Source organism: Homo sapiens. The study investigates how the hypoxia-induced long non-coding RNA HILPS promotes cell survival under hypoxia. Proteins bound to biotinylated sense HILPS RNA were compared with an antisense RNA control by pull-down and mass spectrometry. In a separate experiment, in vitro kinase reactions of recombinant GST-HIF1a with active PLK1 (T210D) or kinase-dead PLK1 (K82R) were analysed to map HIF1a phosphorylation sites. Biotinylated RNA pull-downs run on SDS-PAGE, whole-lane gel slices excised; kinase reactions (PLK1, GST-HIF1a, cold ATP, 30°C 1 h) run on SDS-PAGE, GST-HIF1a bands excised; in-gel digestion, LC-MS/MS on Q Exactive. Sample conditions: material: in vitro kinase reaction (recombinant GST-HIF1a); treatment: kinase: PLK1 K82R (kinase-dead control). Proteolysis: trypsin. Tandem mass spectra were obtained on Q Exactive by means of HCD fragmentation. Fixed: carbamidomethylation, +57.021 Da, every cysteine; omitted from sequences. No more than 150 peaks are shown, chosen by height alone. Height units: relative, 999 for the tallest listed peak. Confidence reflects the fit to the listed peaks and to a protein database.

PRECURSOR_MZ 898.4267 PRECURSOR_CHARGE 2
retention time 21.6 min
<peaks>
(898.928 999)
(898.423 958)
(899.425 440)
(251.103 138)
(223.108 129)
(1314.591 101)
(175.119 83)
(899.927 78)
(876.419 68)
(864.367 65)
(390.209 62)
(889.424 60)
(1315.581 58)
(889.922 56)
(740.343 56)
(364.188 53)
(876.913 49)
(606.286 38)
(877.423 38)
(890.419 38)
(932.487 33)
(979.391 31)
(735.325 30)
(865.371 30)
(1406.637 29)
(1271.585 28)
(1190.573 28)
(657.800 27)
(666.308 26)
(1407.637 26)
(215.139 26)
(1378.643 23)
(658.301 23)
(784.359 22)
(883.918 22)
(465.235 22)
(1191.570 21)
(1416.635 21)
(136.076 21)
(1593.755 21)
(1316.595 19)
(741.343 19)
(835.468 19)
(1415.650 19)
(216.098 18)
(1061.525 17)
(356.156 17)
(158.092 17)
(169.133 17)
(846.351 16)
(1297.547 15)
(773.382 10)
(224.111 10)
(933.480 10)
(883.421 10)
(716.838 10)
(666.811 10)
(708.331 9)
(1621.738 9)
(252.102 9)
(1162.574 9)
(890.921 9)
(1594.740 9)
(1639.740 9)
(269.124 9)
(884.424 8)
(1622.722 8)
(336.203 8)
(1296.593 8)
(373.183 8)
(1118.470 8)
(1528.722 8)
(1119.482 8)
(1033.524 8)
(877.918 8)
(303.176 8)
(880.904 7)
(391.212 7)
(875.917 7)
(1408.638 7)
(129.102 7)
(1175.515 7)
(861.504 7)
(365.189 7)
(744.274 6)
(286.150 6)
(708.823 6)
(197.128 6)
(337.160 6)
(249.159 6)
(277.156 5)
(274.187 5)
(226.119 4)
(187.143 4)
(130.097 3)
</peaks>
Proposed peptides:
1) SYLTPVRDEESESQR	99%
Mods: none
Mass error: +0.2 ppm
Matched intensity: 86%
Bonds covered: 10 of 14
Taxon: Homo sapiens
Measured neutral mass: 1794.839 Da
Residues whose order the peaks leave open: S1-Y2, P5-R7, S11-E12
Annotated peaks: y1 = 175.12; y2 = 303.18; y3 = 390.21; y5 = 606.29; y6 = 735.33; y7 = 864.37; y8 = 979.39; y11^2 = 666.31; y12^2 = 716.84; y13^2 = 773.38; b2 = 251.10; b3 = 364.19; b4 = 465.24; b8 = 932.49; b9 = 1061.53; b10 = 1190.57; b12 = 1406.64; b14 = 1621.74; y1-NH3 = 158.09; y2-NH3 = 286.15; y3-NH3 = 373.18; y7-H2O = 846.35; y9-NH3 = 1118.47; y11-NH3 = 1314.59; y11-NH3^2 = 657.80; y12-NH3 = 1415.65; y12-NH3^2 = 708.33; y13-NH3 = 1528.72; a2 = 223.11; a10 = 1162.57; a12 = 1378.64; prec-H2O^2 = 889.42; prec^2 = 898.42; PV-CO internal = 169.13; LT-CO internal = 187.14; PV internal = 197.13; LT internal = 215.14; SQ internal = 216.10; YL-CO internal = 249.16; YL internal = 277.16; immonium Y = 136.08; a2 isotope = 224.11; b3 isotope = 365.19; y3 isotope = 391.21; y11-NH3^2 isotope = 658.30; y11^2 isotope = 666.81; y7 isotope = 865.37; prec-H2O^2 isotope = 889.92; prec-H2O^2 2nd isotope = 890.42; prec-H2O^2 3rd isotope = 890.92; prec^2 isotope = 898.93; prec^2 2nd isotope = 899.43; prec^2 3rd isotope = 899.93; y9-NH3 isotope = 1119.48; b10 isotope = 1191.57; b12 isotope = 1407.64; b12 2nd isotope = 1408.64